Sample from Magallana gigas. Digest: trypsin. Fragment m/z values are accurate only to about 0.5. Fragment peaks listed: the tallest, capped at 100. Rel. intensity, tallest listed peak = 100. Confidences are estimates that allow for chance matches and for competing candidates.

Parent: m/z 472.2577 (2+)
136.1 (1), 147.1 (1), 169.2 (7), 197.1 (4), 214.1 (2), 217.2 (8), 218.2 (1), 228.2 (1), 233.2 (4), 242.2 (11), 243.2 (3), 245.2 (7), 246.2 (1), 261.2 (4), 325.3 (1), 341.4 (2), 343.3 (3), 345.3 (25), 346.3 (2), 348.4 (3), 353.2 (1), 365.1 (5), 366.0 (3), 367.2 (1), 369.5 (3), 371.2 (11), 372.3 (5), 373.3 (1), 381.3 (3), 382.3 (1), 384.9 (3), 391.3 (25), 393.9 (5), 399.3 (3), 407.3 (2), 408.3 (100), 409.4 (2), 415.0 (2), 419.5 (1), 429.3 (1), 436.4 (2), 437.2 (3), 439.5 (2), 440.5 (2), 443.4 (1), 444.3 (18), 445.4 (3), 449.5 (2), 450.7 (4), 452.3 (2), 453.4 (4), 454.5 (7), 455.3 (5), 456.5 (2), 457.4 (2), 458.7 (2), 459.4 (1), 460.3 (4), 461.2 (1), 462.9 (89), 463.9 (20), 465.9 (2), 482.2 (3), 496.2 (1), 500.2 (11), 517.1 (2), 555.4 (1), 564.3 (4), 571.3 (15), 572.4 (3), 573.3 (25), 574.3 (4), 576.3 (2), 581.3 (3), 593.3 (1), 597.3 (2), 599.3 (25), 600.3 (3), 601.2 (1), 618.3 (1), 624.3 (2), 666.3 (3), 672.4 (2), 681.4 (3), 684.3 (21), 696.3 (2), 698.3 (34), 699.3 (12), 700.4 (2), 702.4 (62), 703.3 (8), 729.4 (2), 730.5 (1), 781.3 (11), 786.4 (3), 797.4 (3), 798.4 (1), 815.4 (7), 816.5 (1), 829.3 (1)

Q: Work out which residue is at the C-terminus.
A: Lysine, K.

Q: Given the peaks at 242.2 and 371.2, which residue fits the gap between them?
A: Spacing 129.0 -> glutamate (E), residue mass 129.0.

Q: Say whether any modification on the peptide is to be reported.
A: None to report.

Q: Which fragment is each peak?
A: 345.3 y3 +PTK | 444.3 y4 +V | 573.3 y5 +E | 702.4 y6 +E | 815.4 y7 +I | 408.3 y7^2+ | 242.2 b3 +GAI | 371.2 b4 +E | 500.2 b5 +E | 599.3 b6 +V | 797.4 b8 +PT | 684.3 y6-H2O | 482.2 b5-H2O | 581.3 b6-H2O | 571.3 a6 | 462.9 prec-H2O^2+ | 445.4 y4 M+1 | 574.3 y5 M+1 | 600.3 b6 M+1 | 703.3 y6 M+1 | 816.5 y7 M+1

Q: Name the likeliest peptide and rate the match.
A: GAIEEVPTK
Conf.: 99%

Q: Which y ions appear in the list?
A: y3, y4, y5, y6 and y7.

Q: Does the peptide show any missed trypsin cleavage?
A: Missed cleavages: none.

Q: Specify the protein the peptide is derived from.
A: 2-oxoisovalerate dehydrogenase subunit beta, mitochondrial (CGI_10011089, K1QL54), residues 229 to 237 (other genes whose proteins hold it: 2).

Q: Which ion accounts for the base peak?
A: The annotation at m/z 408.3 is y7^2+, which stands for the last 7 residues (IEEVPTK), charge 2+.